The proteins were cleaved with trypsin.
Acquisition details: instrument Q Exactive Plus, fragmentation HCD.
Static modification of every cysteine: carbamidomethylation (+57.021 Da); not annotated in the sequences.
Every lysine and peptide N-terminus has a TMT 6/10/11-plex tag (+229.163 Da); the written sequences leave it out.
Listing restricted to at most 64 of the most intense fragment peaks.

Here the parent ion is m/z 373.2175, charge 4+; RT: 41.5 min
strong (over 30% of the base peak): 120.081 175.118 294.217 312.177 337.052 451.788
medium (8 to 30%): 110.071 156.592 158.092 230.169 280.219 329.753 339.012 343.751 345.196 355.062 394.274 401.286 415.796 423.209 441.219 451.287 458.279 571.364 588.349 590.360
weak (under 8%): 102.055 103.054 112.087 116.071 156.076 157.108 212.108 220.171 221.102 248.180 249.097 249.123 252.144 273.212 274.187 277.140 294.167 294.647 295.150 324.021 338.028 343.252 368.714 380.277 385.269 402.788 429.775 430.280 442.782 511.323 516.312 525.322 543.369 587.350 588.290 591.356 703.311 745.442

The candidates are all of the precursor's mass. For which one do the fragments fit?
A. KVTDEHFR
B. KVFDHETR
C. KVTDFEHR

C; KVTDFEHR. Per candidate, the matched b and y ions number 9 for A, 3 for B and 12 for C.

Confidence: almost certain
Fragment matches: 102.055 E immonium, 110.071 H immonium, 112.087 R-NH3 immonium, 120.081 F immonium, 156.592 y2++, 157.108 y1-H2O, 158.092 y1-NH3, 175.118 y1, 212.108 y3-H2O++, 230.169 cleaved tag, 294.167 y2-H2O, 294.217 b1++, 294.647 y4++, 295.150 y2-NH3, 312.177 y2, 343.751 b2++, 368.714 parent-H2O++++, 385.269 b3-H2O++, 394.274 b3++, 423.209 y3-H2O, 441.219 y3, 442.782 b4-H2O++, 451.788 b4++, 516.312 b5-H2O++, 525.322 b5++, 588.290 y4, 703.311 y5